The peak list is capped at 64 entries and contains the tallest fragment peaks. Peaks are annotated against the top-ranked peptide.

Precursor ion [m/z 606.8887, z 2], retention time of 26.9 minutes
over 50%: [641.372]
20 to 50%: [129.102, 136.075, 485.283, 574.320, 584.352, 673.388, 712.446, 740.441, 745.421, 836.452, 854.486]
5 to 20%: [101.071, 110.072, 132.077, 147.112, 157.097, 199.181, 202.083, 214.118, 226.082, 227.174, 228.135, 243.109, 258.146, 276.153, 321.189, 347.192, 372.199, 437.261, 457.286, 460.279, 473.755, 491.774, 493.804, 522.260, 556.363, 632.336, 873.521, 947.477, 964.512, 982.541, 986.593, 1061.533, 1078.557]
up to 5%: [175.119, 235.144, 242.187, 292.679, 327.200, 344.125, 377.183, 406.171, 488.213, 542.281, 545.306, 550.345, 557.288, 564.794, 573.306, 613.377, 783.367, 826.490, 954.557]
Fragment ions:
y1 +R: 175.119
y5: 545.306
y6 +S: 632.336
y7 +L: 745.421
y8 +K: 873.521
y8++: 437.261
y9 +L: 986.593
y9++: 493.804
y10++ +L: 550.345
b2 +IL: 227.174
a2: 199.181
Proposed peptide: ILLKLSGEALR (secure, 99%)
PTMs: none
Chemical formula: C55H101N15O15
Calculated monoisotopic mass: 1211.7602 Da
Precursor mass error: +2.2 ppm
Explained intensity: 13%
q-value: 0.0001
Protein: Uridylate kinase (pyrH, B2UKM0)
Location: 12-22
Taxon: Akkermansia muciniphila
Order not fixed by the main ion series: G7-L10
Further peaks fit a co-eluting peptide: RQSIVGVNQYVNLAEK (3+), giving y1 147.112, y2 276.153, y3 347.192, b3 372.199, y4 460.279, b4 485.283, y5 574.320, b5 584.352, b6 641.372, y6 673.388, b7 740.441, y7 836.452, b8 854.486, y8 964.512, b9 982.541, y9 1078.557

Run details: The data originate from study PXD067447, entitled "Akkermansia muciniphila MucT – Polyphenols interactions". Sample species: Akkermansia muciniphila ATCC BAA-835. The sample: strain: MucT (ATCC BAA-835); material: cells; medium: basal medium; treatment: vehicle control; time: 21 h. Cleavage enzyme: trypsin. Mass spectrometer: Orbitrap Exploris 480. Fragmentation method: HCD.